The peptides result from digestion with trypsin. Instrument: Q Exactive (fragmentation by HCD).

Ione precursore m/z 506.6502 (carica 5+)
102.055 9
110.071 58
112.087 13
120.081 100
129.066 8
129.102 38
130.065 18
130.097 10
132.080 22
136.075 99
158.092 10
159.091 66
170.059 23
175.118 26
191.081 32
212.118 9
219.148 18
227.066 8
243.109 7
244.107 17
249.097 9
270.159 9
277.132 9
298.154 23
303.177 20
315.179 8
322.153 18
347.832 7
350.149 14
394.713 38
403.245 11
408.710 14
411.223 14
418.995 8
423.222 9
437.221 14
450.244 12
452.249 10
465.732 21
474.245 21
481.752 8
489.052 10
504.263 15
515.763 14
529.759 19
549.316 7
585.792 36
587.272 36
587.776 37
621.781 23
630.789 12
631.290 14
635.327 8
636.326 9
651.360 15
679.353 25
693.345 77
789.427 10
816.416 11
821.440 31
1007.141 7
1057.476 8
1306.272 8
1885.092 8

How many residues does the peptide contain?
21 residues in total.

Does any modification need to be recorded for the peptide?
Negative.

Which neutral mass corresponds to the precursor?
Take the m/z, subtract 1.00728, multiply what remains by 5, and you get 2528.215 Da.

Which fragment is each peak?
120.081: immonium F, 136.075: immonium Y, 693.345: y6+, 159.091: immonium W, 110.071: immonium H, 587.776: b10++ isotope, 587.272: b10++, 585.792: y9++, 821.440: y7+, 175.118: y1+, 679.353: b5+, 621.781: b11-H2O++, 465.732: b8++, 303.177: y3+, 529.759: b9++, 322.153: internal YW-CO, 219.148: a2+, 244.107: internal GW, 651.360: a5+, 504.263: y8++, 437.221: b7++, 631.290: b11++ isotope, 350.149: internal YW, 408.710: b6++, 411.223: y7++, 112.087: immonium R-NH3, 630.789: b11++, 450.244: y4+, 816.416: b6+, 403.245: b3+, 158.092: y1-NH3+, 636.326: y5+, 102.055: immonium E, 315.179: internal WK, 129.066: internal GA, 635.327: y10++, 243.109: internal GGQ

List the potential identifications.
{"FVRFEHGGQDSVYWKGWFGAR": 0.99}